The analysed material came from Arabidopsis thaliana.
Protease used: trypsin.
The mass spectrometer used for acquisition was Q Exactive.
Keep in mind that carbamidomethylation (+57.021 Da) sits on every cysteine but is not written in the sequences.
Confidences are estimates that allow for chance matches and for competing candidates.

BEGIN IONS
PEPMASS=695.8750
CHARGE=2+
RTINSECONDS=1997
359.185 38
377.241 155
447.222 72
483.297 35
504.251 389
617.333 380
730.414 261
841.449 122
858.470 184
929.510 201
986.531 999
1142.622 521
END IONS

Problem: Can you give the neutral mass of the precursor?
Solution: 1389.735 Da, from (m/z − 1.00728) × 2.

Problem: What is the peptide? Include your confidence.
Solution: {"FTGVGAQILGANDK": "confident, 99%"}

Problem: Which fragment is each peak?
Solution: 986.531 is y10 | 1142.622 is y12 | 617.333 is y6 | 730.414 is y7 | 929.510 is y9 | 858.470 is y8 | 841.449 is y8-NH3 | 447.222 is y4

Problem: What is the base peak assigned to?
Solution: Assignment for m/z 986.531: y10, i.e. the last 10 residues (GAQILGANDK), charge 1+.

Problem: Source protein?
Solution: Tocopherol cyclase, chloroplastic (VTE1, Q94FY7), residues 135 to 148 (other genes whose proteins hold it: 1).

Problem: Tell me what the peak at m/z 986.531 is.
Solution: m/z 986.531 is labelled y10, which refers to the last 10 residues (GAQILGANDK), charge 1+.

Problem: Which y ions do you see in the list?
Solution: y4, y6, y7, y8, y9, y10 and y12.